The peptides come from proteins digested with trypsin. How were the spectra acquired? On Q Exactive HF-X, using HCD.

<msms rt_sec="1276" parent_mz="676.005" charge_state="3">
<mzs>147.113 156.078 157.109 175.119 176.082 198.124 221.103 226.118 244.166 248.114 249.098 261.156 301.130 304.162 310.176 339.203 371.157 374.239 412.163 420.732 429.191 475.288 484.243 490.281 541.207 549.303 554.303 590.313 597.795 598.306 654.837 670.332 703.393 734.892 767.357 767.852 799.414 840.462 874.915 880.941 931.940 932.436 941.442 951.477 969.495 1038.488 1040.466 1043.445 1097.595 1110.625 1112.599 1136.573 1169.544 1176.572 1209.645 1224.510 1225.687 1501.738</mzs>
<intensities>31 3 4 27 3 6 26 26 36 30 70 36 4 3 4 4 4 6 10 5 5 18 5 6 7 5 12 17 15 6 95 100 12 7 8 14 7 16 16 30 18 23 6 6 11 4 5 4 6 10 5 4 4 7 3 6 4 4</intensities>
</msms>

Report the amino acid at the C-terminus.
Lysine [K].

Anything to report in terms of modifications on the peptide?
The answer is no.

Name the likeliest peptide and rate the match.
{"QHYEDKQKEHLDTLNK": "99%"}

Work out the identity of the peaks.
147.113 (y1), 248.114 (b2-18), 249.098 (b2-17), 261.156 (y2), 301.130 (internal HY), 374.239 (y3), 412.163 (b3-17), 420.732 (y7^2+), 429.191 (b3), 475.288 (y4), 541.207 (b4-17), 549.303 (y9^2+), 590.313 (y5), 670.332 (p-17^3+), 703.393 (y6), 734.892 (y12^2+), 767.357 (b12-18^2+), 767.852 (b12-17^2+), 799.414 (y13^2+), 840.462 (y7), 874.915 (b14-17^2+), 880.941 (y14^2+), 931.940 (b15-17^2+), 932.436 (b15-17^2+ isotope), 951.477 (y8-18), 969.495 (y8), 1040.466 (b8-17), 1097.595 (y9)

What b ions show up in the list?
b3.